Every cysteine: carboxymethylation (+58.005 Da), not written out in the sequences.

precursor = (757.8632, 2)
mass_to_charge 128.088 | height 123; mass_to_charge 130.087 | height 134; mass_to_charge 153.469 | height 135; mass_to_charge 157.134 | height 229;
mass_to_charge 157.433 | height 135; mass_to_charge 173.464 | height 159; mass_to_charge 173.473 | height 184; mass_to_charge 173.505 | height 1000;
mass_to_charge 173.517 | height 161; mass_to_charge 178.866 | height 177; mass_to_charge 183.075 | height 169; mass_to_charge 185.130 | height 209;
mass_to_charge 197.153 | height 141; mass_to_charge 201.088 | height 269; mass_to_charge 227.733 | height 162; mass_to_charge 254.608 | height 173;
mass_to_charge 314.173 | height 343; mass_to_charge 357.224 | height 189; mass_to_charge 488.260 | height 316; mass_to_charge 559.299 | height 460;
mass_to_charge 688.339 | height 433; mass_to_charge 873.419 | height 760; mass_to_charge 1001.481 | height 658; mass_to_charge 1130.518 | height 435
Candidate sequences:
1. LAEAEQNAEAANQR, 0.99
Modifications: none; Calculated monoisotopic mass: 1513.7121 Da; Protein match: MYH6_7 (MEDL_36671, A0A8S3SYT5); Taxon: Mytilus edulis; Order not shown by the fragments: L1-A2, N7-A8, A11-R14
Marked peaks:
mass_to_charge 128.088 | height 123 | ann n/a; mass_to_charge 130.087 | height 134 | ann n/a; mass_to_charge 153.469 | height 135 | ann n/a; mass_to_charge 157.134 | height 229 | ann a(2);
mass_to_charge 157.433 | height 135 | ann n/a; mass_to_charge 173.464 | height 159 | ann n/a; mass_to_charge 173.473 | height 184 | ann n/a; mass_to_charge 173.505 | height 1000 | ann n/a;
mass_to_charge 173.517 | height 161 | ann n/a; mass_to_charge 178.866 | height 177 | ann n/a; mass_to_charge 183.075 | height 169 | ann internal AE-H2O; mass_to_charge 185.130 | height 209 | ann b(2);
mass_to_charge 197.153 | height 141 | ann n/a; mass_to_charge 201.088 | height 269 | ann internal AE; mass_to_charge 227.733 | height 162 | ann n/a; mass_to_charge 254.608 | height 173 | ann n/a;
mass_to_charge 314.173 | height 343 | ann b(3); mass_to_charge 357.224 | height 189 | ann n/a; mass_to_charge 488.260 | height 316 | ann y(4); mass_to_charge 559.299 | height 460 | ann y(5);
mass_to_charge 688.339 | height 433 | ann y(6); mass_to_charge 873.419 | height 760 | ann y(8); mass_to_charge 1001.481 | height 658 | ann y(9); mass_to_charge 1130.518 | height 435 | ann y(10)

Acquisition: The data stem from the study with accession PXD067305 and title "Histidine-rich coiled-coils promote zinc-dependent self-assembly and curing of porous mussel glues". Sample organism: Mytilus edulis. The protease here was trypsin. MS instrument: Orbitrap Fusion.